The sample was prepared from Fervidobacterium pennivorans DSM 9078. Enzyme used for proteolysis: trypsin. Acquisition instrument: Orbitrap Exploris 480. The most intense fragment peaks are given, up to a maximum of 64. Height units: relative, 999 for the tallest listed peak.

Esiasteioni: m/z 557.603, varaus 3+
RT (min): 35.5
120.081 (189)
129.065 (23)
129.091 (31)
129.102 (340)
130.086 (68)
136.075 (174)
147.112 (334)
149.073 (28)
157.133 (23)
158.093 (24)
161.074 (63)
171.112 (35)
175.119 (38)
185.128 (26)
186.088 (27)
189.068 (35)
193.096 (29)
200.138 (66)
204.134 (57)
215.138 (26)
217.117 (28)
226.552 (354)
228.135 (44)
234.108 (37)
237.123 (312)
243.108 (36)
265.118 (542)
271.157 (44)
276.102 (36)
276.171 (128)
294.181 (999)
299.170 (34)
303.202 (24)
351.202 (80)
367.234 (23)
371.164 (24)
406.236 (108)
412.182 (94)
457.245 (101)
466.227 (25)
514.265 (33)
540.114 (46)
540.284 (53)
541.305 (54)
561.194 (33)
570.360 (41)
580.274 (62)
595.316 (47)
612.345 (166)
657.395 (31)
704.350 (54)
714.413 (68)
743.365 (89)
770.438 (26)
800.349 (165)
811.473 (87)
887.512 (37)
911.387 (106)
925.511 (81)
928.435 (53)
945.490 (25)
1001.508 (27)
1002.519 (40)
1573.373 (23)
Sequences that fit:
* KLQNGAMQGYNDFGK (almost certain)
Elemental formula: C72H111N21O23S; Explained intensity: 32%; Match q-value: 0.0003; Protein: Phospholipid-binding protein, PBP family (Ferpe_0486, H9UAT1); Position in protein: 80-94; Taxon: Fervidobacterium pennivorans; Measured neutral mass: 1669.787 Da; Cleavage: one end was not made by the enzyme; Stretches of unproven order: K1-G5, M7-Q8, G9-Y10
Fragment matches: 120.081: imm F, 129.102: y1-H2O, 130.086: y1-NH3, 136.075: imm Y, 147.112: y1, 204.134: y2, 243.108: NGA internal, 271.157: b5^2+, 351.202: y3, 371.164: QNGA internal, 466.227: y4, 541.305: b5, 580.274: y5, 595.316: b6-NH3, 612.345: b6, 800.349: y7, 911.387: y8-NH3